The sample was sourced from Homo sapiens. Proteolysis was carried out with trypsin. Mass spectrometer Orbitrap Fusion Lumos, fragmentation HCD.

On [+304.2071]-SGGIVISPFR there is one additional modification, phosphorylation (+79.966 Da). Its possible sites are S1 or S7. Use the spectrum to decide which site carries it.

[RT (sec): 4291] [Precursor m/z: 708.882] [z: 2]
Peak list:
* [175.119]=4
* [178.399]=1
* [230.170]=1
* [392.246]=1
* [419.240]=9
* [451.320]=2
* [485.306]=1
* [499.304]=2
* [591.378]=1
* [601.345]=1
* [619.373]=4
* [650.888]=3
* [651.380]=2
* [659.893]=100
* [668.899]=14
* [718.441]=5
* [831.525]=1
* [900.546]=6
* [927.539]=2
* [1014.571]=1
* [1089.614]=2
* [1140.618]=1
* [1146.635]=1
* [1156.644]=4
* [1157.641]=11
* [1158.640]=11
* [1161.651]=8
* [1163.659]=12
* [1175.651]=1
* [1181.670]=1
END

It is on S7, making the peptide [+304.2071]-SGGIVIS[+79.9663]PFR. The signal assigned to b1 at 392.246, b4 at 619.373 and b5 at 718.441 is compatible with S7 and not with S1.

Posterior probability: 0.99
Annotated peaks:
175.12	y1
392.25	b1
419.24	y3
591.38	a4
601.35	y5-98
619.37	b4
659.89	prec-98(2+)
718.44	b5
831.53	b6
900.55	b7-98
927.54	y9-98